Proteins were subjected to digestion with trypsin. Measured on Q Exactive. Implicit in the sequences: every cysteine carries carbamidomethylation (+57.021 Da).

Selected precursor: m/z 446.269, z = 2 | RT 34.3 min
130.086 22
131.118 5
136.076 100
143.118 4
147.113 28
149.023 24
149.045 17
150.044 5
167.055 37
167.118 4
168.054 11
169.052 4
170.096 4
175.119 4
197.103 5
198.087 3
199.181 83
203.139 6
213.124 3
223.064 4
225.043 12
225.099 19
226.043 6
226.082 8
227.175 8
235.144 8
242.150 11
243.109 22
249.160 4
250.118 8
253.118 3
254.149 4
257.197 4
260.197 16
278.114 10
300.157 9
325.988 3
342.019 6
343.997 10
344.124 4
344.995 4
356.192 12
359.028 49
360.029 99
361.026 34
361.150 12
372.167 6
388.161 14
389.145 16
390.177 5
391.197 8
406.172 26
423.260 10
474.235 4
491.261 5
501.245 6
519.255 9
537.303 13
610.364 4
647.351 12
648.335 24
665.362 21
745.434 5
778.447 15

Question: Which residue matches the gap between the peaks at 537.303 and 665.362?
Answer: Observed 128.059, residue mass 128.059, matched to glutamine (Q).

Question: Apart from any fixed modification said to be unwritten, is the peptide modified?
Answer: No, none.

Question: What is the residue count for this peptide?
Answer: The peptide has 7 residues.

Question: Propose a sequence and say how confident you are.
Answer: LLQNYLK
Est. probability: 99%
Alternative assignments: none

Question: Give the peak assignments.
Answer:
  130.086 y1-NH3
  136.076 immonium Y
  147.113 y1
  199.181 a2
  227.175 b2
  260.197 y2
  356.192 internal LQN
  391.197 internal NYL
  406.172 internal QNY
  423.260 y3
  519.255 internal LQNY
  537.303 y4
  648.335 y5-NH3
  665.362 y5
  778.447 y6

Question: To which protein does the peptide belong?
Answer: Dynein axonemal heavy chain 2 (DNAH2, A0A9L0SD59), residues 1029 to 1035 (not unique: other genes encoding it, 1).

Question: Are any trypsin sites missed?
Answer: Count: 0.